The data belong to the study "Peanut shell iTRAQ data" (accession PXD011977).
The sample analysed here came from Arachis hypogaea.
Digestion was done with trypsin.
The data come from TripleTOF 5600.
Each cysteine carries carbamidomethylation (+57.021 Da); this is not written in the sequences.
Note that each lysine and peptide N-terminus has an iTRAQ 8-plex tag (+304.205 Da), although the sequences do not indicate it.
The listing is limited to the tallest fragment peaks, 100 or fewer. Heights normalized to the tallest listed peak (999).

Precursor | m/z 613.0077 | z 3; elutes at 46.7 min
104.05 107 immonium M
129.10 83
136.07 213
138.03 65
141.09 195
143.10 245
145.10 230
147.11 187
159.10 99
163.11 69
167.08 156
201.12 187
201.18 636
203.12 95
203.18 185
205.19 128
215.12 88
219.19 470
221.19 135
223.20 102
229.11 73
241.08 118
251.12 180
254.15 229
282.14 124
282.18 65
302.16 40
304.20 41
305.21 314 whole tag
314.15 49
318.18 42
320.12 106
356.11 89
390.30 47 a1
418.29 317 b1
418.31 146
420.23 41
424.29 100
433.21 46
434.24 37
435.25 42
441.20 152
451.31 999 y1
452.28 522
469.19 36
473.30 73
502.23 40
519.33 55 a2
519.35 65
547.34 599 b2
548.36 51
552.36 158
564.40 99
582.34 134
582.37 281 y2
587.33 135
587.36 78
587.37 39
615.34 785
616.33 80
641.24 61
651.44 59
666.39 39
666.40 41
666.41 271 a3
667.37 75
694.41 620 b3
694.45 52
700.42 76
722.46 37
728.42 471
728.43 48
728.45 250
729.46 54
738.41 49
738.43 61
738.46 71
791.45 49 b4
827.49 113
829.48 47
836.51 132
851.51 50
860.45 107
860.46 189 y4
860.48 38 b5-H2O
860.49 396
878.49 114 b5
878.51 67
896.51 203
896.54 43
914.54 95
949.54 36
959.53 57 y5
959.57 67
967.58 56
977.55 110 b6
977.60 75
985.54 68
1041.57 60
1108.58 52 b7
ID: LEFPSVMFMK
Estimated confidence: confident, 99%
Mods: only the fixed ones
Chemical formula: C72[13C]14H137N17[15N]2O20S2
Theoretical neutral mass: 1836.0139 Da
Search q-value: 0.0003
Observed mass: 1836.001 Da
Order taken from the database: none
Probably co-isolated: FYIVSALADTK/3 at m/z 612.68, with y2 at 552.36, b2 at 615.34, b3 at 728.42, y4 at 738.43, b4 at 827.49, y5 at 851.51